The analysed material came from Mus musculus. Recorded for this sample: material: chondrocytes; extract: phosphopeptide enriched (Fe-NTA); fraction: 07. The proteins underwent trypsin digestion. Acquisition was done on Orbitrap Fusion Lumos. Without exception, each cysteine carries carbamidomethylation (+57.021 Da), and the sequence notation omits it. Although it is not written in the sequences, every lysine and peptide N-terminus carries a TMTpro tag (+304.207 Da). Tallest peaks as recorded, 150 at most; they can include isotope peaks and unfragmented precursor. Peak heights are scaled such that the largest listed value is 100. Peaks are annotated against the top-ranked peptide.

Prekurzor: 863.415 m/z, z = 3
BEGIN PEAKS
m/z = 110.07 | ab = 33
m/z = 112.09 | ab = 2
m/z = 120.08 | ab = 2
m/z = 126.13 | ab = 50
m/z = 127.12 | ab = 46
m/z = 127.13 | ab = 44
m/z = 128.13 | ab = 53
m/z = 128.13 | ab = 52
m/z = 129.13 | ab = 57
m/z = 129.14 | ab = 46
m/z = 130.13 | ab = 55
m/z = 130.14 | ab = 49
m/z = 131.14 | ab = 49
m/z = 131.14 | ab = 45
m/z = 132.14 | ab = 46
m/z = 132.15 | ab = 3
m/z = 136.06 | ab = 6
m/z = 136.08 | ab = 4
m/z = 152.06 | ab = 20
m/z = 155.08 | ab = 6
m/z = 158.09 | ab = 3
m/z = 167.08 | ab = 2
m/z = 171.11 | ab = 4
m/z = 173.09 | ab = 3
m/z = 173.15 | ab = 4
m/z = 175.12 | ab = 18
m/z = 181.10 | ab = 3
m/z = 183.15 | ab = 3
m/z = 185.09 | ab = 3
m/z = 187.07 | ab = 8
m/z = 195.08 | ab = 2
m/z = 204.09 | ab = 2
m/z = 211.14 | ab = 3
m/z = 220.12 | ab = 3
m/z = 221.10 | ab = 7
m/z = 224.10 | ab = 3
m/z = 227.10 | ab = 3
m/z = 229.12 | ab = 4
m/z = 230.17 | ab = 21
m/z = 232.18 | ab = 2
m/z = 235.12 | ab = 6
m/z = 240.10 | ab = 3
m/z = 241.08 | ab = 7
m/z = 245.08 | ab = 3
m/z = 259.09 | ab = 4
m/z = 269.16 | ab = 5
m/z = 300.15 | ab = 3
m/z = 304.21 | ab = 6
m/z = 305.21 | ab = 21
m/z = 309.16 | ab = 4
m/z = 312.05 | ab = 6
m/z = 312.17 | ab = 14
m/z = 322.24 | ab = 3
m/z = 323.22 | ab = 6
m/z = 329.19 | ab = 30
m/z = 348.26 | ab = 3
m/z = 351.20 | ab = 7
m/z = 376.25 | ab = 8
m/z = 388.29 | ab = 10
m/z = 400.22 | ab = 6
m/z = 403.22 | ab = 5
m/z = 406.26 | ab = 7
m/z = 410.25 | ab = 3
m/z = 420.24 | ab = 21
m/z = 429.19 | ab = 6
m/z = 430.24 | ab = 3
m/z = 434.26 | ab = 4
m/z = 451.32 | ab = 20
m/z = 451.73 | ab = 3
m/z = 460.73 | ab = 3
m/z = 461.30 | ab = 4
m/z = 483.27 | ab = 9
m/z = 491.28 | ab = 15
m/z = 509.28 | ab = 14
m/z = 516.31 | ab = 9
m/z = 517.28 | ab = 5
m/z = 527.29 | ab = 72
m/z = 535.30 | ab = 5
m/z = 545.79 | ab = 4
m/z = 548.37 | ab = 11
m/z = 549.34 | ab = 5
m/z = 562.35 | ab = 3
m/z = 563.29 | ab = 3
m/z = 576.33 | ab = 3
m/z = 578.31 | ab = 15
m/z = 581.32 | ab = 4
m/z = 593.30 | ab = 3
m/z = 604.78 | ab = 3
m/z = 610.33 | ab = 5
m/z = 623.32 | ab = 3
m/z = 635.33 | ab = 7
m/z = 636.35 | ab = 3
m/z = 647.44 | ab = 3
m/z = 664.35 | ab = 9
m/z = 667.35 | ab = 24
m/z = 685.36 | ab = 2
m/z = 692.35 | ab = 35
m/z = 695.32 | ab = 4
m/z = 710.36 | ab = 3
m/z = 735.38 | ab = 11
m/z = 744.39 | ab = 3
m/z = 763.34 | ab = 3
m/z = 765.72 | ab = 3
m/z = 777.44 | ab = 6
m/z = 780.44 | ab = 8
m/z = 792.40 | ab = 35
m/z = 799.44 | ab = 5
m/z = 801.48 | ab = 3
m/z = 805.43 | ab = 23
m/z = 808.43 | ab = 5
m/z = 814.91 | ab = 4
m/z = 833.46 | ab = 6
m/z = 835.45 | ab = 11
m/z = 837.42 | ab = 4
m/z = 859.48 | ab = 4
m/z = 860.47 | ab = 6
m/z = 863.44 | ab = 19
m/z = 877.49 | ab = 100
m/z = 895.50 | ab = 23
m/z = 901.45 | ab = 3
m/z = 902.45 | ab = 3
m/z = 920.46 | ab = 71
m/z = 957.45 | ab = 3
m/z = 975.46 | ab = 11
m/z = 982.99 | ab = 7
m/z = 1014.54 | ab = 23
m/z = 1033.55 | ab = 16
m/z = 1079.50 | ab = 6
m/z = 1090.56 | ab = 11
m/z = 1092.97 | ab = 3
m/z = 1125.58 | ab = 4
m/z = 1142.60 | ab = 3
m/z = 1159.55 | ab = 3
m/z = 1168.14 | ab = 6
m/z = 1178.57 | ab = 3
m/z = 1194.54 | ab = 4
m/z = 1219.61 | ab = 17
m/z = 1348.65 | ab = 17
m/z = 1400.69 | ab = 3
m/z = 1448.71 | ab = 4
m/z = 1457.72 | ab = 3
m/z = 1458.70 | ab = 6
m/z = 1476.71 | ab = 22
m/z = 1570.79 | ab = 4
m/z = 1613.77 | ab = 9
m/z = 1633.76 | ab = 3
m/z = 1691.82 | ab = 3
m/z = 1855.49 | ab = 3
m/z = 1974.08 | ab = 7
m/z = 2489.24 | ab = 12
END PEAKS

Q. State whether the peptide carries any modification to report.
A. Yes. Modification(s): phosphorylation on T17.

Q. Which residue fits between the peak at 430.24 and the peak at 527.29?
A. The distance between the peaks is 97.05, which fits the residue mass of proline (P), 97.05.

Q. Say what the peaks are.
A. 175.12 (y1 +R) | 329.19 (y3 +PG) | 430.24 (y4 +T) | 527.29 (y5 +P) | 975.46 (y9) | 420.24 (b1 +D) | 491.28 (b2 +A) | 578.31 (b3 +S) | 635.33 (b4 +G) | 692.35 (b5 +G) | 805.43 (b6 +I) | 920.46 (b7 +D) | 1033.55 (b8 +L) | 1090.56 (b9 +G) | 1219.61 (b10 +E) | 1348.65 (b11 +E) | 1476.71 (b12 +Q) | 1613.77 (b13 +H) | 158.09 (y1-NH3) | 312.17 (y3-NH3) | 509.28 (y5-H2O) | 610.33 (y6-H3PO4) | 667.35 (y7-H3PO4) | 780.44 (y8-H3PO4) | 877.49 (y9-H3PO4) | 957.45 (y9-H2O) | 1014.54 (y10-H3PO4) | 1142.60 (y11-H3PO4) | 1400.69 (y13-H3PO4) | 1457.72 (y14-H3PO4) | 1570.79 (y15-H3PO4) | 902.45 (b7-H2O) | 1458.70 (b12-H2O) | 777.44 (a6) | 1448.71 (a12) | 155.08 (internal-PG) | 171.11 (internal-GI) | 183.15 (internal-PL-CO) | 187.07 (internal-GE) | 211.14 (internal-PL) | 229.12 (internal-ID) | 235.12 (internal-HP) | 241.08 (internal-EE-H2O) | 259.09 (internal-EE) | 300.15 (internal-LGE) | 429.19 (internal-LGEE) | 110.07 (imm. H) | 112.09 (imm. R-NH3) | 305.21 (whole tag) | 126.13 (tag reporter) | 127.12 (tag reporter) | 127.13 (tag reporter) | 128.13 (tag reporter) | 128.13 (tag reporter) | 129.13 (tag reporter) | 129.14 (tag reporter) | 130.13 (tag reporter) | 130.14 (tag reporter) | 131.14 (tag reporter) | 131.14 (tag reporter) | 132.14 (tag reporter) | 132.15 (tag reporter)

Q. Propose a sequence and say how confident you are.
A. DASGGIDLGEEQHPLGT(+79.97)PTPGR
Estimated probability: 95%

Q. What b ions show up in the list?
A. b1, b2, b3, b4, b5, b6, b7, b8, b9, b10, b11, b12 and b13.

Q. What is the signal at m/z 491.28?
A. The annotation at m/z 491.28 is b2, which stands for the first 2 residues (DA), charge 1+.

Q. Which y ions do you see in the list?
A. y1, y3, y4, y5 and y9.

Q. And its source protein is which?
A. Bromodomain adjacent to zinc finger domain protein 2B (Baz2b, A2AUY4), residues 1184 to 1205.